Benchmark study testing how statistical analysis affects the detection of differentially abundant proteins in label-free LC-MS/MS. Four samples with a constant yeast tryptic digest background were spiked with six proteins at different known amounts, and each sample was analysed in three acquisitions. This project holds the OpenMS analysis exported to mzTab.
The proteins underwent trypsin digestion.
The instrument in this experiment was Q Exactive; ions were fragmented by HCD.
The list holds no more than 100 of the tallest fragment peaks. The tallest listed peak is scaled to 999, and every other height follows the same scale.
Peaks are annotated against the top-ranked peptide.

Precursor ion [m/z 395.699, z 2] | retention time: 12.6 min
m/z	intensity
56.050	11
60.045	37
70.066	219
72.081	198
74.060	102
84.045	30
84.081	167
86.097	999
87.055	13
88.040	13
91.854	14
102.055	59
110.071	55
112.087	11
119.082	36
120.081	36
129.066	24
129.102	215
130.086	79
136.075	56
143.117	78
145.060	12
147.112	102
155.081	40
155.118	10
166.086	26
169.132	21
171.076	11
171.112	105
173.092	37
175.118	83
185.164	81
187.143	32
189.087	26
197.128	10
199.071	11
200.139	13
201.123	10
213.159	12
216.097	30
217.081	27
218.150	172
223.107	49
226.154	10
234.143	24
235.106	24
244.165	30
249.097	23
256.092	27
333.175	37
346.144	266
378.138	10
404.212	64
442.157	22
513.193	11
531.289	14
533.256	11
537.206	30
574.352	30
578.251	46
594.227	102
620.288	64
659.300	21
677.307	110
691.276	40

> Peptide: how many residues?
Residues: 8.

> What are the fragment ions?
{"y1 +K": 147.112, "y2 +A": 218.150, "y3 +D": 333.175, "y4 +A": 404.212, "y5 +E": 533.256, "y6 +S": 620.288, "y7 +G": 677.307, "b2 +LG": 171.112, "y1-H2O": 129.102, "y1-NH3": 130.086, "y2-H2O": 200.139, "y2-NH3": 201.123, "y7-H2O": 659.300, "a2": 143.117, "internal GS": 145.060, "internal SE-CO": 189.087, "internal SE-H2O": 199.071, "internal SE": 217.081, "S immonium": 60.045, "E-H2O immonium": 84.045, "K-NH3 immonium": 84.081, "L/I immonium": 86.097, "D immonium": 88.040, "E immonium": 102.055}

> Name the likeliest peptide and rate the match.
LGSEADAK
Est. probability: 0.99

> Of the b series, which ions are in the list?
b2.